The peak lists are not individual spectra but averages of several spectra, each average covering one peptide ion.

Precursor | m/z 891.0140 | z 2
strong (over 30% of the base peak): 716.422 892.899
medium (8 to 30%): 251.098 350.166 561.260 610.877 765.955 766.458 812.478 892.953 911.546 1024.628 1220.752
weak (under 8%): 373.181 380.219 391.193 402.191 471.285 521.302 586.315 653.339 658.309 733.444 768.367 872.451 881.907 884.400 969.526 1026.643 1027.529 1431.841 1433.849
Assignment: SYVPNPVLVIIDVQPK
Posterior probability: 99%
Modifications: none
Elemental formula: C84H137N19O23
Calculated mass: 1780.0135 Da
Bond coverage: 9 of 15
Order not shown by the fragments: S1-Y2, P4-N5, V13-K16
Peak identities:
716.422  y13^2
1220.752  y11
610.877  y11^2
766.458  y14^2+i
812.478  y7
911.546  y8
251.098  b2
765.955  y14^2
350.166  b3
561.260  b5
1024.628  y9
1431.841  y13
471.285  y4
521.302  internal-PNPVL
586.315  y5
658.309  b6
969.526  b9

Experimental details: Origin (species): Zea mays. MS2 fragmentation method: CID.